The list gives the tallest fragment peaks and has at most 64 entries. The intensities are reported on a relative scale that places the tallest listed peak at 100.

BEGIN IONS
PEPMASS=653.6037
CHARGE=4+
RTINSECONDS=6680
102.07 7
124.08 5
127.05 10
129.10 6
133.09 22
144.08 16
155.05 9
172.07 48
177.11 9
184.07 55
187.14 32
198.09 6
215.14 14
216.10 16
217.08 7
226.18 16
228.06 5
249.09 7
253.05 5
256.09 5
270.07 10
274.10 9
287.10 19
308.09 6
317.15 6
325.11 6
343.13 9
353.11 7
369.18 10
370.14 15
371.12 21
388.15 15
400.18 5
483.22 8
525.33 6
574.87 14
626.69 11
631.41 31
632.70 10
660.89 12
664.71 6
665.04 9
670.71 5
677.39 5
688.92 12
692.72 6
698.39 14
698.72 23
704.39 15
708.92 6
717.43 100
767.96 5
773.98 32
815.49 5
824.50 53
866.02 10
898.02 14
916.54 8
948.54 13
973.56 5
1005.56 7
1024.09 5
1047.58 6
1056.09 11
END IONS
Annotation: 717.43 [y12^2]; 824.50 [y14^2]; 172.07 [b2]; 187.14 [internal TI-CO]; 773.98 [y13^2]; 631.41 [y10^2]; 371.12 [b4-NH3]; 287.10 [b3]; 144.08 [a2]; 216.10 [internal TN]; 388.15 [b4]; 704.39 [y18^3]; 370.14 [b4-H2O]; 215.14 [internal TI]; 898.02 [y15^2]; 574.87 [y9^2]; 948.54 [y16^2]; 688.92 [y11^2]; 1056.09 [y18^2]; 270.07 [b3-NH3]; 632.70 [y16^3]; 866.02 [y15-CH4SO^2]; 155.05 [b2-NH3]; 274.10 [internal GDT]; 483.22 [b5-H2O]; 916.54 [y16-CH4SO^2]; 217.08 [internal DT]; 249.09 [internal TM(ox)]; 1005.56 [y17^2]; 525.33 [y8^2]; 198.09 [internal TN-H2O]; 1047.58 [y18-NH3^2]; 317.15 [internal TNT]; 708.92 [y12-NH3^2]; 1024.09 [y18-CH4SO^2]; 670.71 [y17^3]; 815.49 [y14-H2O^2]; 256.09 [internal GDT-H2O]; 973.56 [y17-CH4SO^2]
ID: NGDTITNTM(ox)TLGDIVYKRVSKRI, almost certain
Modified residues: oxidation on M9; Elemental formula: C111H191N33O37S; Intensity explained: 70%; Backbone bonds with an ion: 14 of 22; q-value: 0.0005; From protein: Fatty acid-binding protein, liver (Fabp1, P12710); Protein's organism: Mus musculus; Precursor neutral mass: 2610.386 Da; Residues whose order the peaks leave open: N1-G2, Y16-I23

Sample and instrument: Biological source: Mus musculus. No protease was added before measurement. The spectra were recorded with HCD fragmentation.